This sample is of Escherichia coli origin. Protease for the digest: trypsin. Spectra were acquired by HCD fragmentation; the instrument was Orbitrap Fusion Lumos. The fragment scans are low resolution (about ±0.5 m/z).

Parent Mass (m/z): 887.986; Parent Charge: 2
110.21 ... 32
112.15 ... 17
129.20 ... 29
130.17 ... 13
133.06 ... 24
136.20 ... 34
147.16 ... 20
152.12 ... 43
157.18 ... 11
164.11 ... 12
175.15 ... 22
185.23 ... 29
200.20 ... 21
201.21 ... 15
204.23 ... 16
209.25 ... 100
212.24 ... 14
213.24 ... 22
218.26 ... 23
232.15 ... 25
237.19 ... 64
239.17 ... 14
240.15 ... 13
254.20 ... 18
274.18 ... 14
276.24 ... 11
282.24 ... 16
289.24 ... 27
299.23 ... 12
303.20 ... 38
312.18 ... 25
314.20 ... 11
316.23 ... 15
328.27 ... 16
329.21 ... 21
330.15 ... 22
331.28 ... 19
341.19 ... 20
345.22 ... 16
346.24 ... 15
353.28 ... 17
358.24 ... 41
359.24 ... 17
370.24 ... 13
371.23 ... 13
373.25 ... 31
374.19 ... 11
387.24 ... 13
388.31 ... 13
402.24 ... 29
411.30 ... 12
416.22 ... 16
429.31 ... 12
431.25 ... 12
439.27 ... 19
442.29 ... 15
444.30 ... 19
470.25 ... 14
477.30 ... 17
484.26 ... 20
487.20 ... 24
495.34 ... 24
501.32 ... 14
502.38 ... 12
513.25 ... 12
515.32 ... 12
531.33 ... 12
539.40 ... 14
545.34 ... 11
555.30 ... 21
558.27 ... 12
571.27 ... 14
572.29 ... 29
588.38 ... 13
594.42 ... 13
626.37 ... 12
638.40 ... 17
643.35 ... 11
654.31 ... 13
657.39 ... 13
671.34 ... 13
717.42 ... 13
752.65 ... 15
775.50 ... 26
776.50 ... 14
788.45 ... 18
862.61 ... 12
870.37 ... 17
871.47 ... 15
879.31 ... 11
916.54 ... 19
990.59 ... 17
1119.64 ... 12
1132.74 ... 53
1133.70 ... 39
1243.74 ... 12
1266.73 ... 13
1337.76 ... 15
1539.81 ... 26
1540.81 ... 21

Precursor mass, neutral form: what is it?
It is 1773.957 Da, since (m/z − 1.00728) × 2 gives that value.

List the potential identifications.
VLC(+57.02)AAQPLSIQVHPNK - very strong

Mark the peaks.
- y1 +K, 147.16
- y3 +PN, 358.24
- y4 +H, 495.34
- y5 +V, 594.42
- y10, 1132.74
- b2 +VL, 213.24
- b3 +C(+57.02), 373.25
- b4 +A, 444.30
- b5 +A, 515.32
- b6 +Q, 643.35
- y1-H2O, 129.20
- y3-NH3, 341.19
- y4-H2O, 477.30
- y11-NH3, 1243.74
- b6-NH3, 626.37
- a2, 185.23
- a3, 345.22
- a4, 416.22
- precursor-H2O^2, 879.31
- immonium H, 110.21
- b3 13C, 374.19
- y10 13C, 1133.70

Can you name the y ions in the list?
y1, y3, y4, y5 and y10.

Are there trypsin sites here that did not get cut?
No missed sites.

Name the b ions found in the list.
b2, b3, b4, b5 and b6.

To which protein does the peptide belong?
Mannose-6-phosphate isomerase (manA, P00946), residues 87 to 102.